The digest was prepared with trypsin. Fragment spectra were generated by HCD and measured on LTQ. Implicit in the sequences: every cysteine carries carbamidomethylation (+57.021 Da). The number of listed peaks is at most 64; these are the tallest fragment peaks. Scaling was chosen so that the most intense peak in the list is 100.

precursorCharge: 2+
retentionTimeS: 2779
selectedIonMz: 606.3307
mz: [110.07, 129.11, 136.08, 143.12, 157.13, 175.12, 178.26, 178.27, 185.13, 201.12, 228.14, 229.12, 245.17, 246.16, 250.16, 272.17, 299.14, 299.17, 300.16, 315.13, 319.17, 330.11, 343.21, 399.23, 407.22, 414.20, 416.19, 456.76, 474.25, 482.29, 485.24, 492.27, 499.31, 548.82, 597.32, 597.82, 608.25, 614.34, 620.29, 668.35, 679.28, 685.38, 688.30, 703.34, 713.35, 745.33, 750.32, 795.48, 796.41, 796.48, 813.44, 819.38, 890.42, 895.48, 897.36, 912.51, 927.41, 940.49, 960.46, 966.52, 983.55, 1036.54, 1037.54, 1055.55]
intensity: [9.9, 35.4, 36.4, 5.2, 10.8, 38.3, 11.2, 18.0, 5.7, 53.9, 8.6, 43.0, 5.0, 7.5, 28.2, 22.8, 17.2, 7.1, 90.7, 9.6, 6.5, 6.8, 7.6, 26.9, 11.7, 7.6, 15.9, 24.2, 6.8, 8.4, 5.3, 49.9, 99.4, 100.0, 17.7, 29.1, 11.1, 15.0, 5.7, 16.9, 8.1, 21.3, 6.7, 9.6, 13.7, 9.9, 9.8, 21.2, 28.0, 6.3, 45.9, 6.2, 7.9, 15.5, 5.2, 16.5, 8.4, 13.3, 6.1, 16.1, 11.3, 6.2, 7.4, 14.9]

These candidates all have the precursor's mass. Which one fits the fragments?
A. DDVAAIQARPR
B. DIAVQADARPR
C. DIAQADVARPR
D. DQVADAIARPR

The answer is B, DIAVQADARPR. In terms of matched b and y ions, the counts are 7 for A, 18 for B, 13 for C and 8 for D.

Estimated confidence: secure, 99%
Identified fragments: {"y1": 175.12, "y2": 272.17, "y4": 499.31, "y5": 614.34, "y6": 685.38, "y7": 813.44, "y7++": 407.22, "y8": 912.51, "y8++": 456.76, "y9": 983.55, "y9++": 492.27, "y10++": 548.82, "b2": 229.12, "b3": 300.16, "b4": 399.23, "b7": 713.35, "b9": 940.49, "b10": 1037.54, "y4-NH3": 482.29, "y6-NH3": 668.35, "y7-NH3": 796.41, "y8-NH3": 895.48, "y9-NH3": 966.52, "a2": 201.12, "prec-NH3++": 597.82, "internal IA-CO": 157.13, "internal IA": 185.13, "internal VQ": 228.14, "internal AVQ": 299.17, "internal QAD": 315.13, "internal VQAD": 414.20}